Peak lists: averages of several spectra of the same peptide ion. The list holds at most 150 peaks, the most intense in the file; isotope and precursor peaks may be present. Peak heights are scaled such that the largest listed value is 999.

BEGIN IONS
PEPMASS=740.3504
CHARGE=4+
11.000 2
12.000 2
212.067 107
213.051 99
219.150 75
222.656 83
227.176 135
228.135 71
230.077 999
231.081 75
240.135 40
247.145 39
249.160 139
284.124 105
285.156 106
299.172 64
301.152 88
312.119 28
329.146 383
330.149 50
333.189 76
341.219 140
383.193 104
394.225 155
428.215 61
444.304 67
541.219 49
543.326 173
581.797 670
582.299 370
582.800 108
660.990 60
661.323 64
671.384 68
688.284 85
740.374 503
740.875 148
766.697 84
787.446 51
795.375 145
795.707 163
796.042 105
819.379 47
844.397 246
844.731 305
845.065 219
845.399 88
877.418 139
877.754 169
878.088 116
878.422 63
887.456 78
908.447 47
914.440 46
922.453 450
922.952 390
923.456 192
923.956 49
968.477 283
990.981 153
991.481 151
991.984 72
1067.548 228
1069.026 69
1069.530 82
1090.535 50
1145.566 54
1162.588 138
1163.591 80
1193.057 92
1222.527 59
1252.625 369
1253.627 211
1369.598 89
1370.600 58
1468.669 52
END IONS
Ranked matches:
  DNVVFSC(+57.02)GVHPLNQNDPYDVEDLRR, 90%
Elemental formula: C126H192N38O43S
Monoisotopic mass: 2957.3726 Da
Source protein: Uncharacterized metal-dependent hydrolase YcfH (ycfH, P0AFQ7)
Order not fixed by the main ion series: D1-N2, S6-C7, G8-V9, P11-D16, P17-D19, V20-D22, L23-R25
Peak annotations:
  212.067 b2-H2O
  213.051 b2-NH3
  219.150 VF-CO internal
  222.656 y3++
  228.135 LN internal
  230.077 b2
  231.081 b2 M+1
  247.145 VF internal
  301.152 a3
  312.119 b3-NH3
  329.146 b3
  330.149 b3 M+1
  394.225 y6++
  428.215 b4
  444.304 y3
  581.797 y9++
  582.299 y9++ M+1
  582.800 y9++ M+2
  660.990 y16+++
  661.323 y16+++ M+1
  787.446 y6
  795.375 y20+++
  795.707 y20+++ M+1
  796.042 y20+++ M+2
  844.397 y21+++
  844.731 y21+++ M+1
  845.065 y21+++ M+2
  845.399 y21+++ M+3
  877.418 y22+++
  877.754 y22+++ M+1
  878.088 y22+++ M+2
  878.422 y22+++ M+3
  922.453 y15++
  922.952 y15++ M+1
  923.456 y15++ M+2
  923.956 y15++ M+3
  990.981 y16++
  991.481 y16++ M+1
  991.984 y16++ M+2
  1069.026 y18++
  1069.530 y18++ M+1
  1145.566 y9-NH3
  1162.588 y9
  1163.591 y9 M+1

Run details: Material from Escherichia coli was analysed. Fragmentation = HCD.